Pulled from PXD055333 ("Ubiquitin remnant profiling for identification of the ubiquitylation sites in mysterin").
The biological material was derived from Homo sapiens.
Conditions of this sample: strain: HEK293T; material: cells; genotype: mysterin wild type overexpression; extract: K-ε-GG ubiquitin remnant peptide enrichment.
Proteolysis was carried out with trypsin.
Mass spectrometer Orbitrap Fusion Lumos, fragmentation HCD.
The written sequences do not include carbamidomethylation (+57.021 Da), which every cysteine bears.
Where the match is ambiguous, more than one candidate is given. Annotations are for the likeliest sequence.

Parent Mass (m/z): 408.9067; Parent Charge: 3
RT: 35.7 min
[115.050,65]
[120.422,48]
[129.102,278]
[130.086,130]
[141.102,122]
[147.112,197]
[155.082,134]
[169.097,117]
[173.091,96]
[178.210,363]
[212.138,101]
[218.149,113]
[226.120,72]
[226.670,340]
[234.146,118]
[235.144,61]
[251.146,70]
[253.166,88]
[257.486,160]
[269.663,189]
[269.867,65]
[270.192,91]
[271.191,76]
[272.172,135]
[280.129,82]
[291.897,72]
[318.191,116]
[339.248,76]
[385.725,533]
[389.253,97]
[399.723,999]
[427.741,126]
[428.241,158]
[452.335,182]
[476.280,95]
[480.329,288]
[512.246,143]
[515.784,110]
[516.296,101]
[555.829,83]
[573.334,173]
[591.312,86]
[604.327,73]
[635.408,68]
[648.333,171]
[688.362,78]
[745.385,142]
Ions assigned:
m/z 480.329: b4
m/z 129.102: y1-H2O
m/z 147.112: y1
m/z 452.335: a4
m/z 648.333: y5
m/z 745.385: y6
m/z 130.086: y1-NH3
m/z 234.146: y2
m/z 270.192: b2
m/z 253.166: b2-NH3
m/z 591.312: y4
m/z 339.248: a3
Peptide matches:
1) LRPLPGK[GG]DSK (prob. 0.99)
Mods: a diglycine remnant of ubiquitin on K7
Formula: C53H93N17O16
Cleavages seen: 6 of 9
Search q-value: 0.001
Organism: Homo sapiens
Observed mass: 1223.698 Da